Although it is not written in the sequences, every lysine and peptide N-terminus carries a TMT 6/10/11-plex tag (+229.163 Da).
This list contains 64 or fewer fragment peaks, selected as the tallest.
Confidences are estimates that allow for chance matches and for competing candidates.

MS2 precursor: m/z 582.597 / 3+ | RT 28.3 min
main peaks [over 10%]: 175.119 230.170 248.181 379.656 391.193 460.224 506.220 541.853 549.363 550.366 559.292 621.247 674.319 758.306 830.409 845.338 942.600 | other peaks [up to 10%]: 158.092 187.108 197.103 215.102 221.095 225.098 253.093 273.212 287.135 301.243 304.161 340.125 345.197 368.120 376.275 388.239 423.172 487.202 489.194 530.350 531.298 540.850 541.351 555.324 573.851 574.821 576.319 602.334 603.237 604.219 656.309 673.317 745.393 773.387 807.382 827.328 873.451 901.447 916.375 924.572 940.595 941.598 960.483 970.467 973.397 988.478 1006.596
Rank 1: DDVDVGASHDDSER (99%)
Mods: only the fixed ones
Formula: C66[13C]4H109N20[15N]O31
Intensity explained: 65%
Bonds covered: 13 of 13
Measured neutral mass: 1744.769 Da
Order not fixed by the main ion series: none
Annotation: 158.092 -> y1-NH3, 175.119 -> y1, 187.108 -> internal DV-CO, 197.103 -> internal SH-CO, 215.102 -> internal DV, 225.098 -> internal SH, 230.170 -> cleaved tag, 253.093 -> internal HD, 287.135 -> y2-NH3, 304.161 -> y2, 340.125 -> internal SHD, 345.197 -> b1, 368.120 -> internal HDD, 379.656 -> y6^2, 391.193 -> y3, 423.172 -> y7^2, 460.224 -> b2, 487.202 -> y9^2, 489.194 -> y4-NH3, 506.220 -> y4, 531.298 -> a3, 559.292 -> b3, 603.237 -> y5-H2O, 604.219 -> y5-NH3, 621.247 -> y5, 656.309 -> b4-H2O, 674.319 -> b4, 745.393 -> a5, 758.306 -> y6, 773.387 -> b5, 827.328 -> y7-H2O, 830.409 -> b6, 845.338 -> y7, 873.451 -> a7, 901.447 -> b7, 916.375 -> y8, 960.483 -> a8, 970.467 -> b8-H2O, 973.397 -> y9, 988.478 -> b8

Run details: Biological source: Drosophila melanogaster. Recorded for this sample: run type: fraction series; strain: w1118; material: thorax (skeletal muscle), male; mixed conditions: age 1 week and 8 weeks; fraction: 8. Enzyme: trypsin. Fragmentation by HCD; spectra measured on Orbitrap Fusion.